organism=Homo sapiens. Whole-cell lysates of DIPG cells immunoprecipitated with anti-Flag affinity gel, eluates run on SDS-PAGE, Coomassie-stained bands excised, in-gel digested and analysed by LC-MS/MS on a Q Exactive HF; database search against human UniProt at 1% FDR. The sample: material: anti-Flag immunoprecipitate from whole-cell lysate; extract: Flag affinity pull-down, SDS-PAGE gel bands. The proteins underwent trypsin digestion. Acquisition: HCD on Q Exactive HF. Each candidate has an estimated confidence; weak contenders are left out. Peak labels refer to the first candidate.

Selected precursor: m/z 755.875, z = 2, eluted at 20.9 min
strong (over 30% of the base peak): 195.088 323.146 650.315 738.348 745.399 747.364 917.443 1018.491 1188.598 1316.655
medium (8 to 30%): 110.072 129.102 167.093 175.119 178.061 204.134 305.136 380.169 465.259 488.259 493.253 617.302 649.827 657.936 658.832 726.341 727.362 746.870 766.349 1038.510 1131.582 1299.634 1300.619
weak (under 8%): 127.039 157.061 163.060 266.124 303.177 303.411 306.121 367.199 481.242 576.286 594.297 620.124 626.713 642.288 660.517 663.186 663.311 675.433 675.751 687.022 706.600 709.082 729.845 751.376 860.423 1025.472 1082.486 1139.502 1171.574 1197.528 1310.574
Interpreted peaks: 175.12 y1 +R, 303.18 y2 +Q, 488.26 y4 +GQ, 617.30 y5 +E, 745.40 y6 +K, 860.42 y7 +D, 917.44 y8 +G, 1018.49 y9 +T, 1131.58 y10 +I, 1188.60 y11 +G, 1316.66 y12 +Q, 658.83 y12++, 727.36 y13++ +H, 195.09 b2 +GH, 323.15 b3 +Q, 380.17 b4 +G, 493.25 b5 +I, 594.30 b6 +T, 766.35 b8 +GD, 1171.57 y11-NH3, 1299.63 y12-NH3, 649.83 y12-H2O++, 650.32 y12-NH3++, 305.14 b3-H2O, 306.12 b3-NH3, 576.29 b6-H2O, 167.09 a2, 465.26 a5, 746.87 p-H2O++, 747.36 p-NH3++, 266.12 internal-HQ, 110.07 immonium H
Best candidate: GHQGITGDKEGQQR
Estimated confidence: 0.99
Modified residues: none; Chemical formula: C60H99N23O23; Monoisotopic mass: 1509.7284 Da; Explained intensity: 75%; Measured neutral mass: 1509.735 Da; Order not shown by the fragments: G11-Q12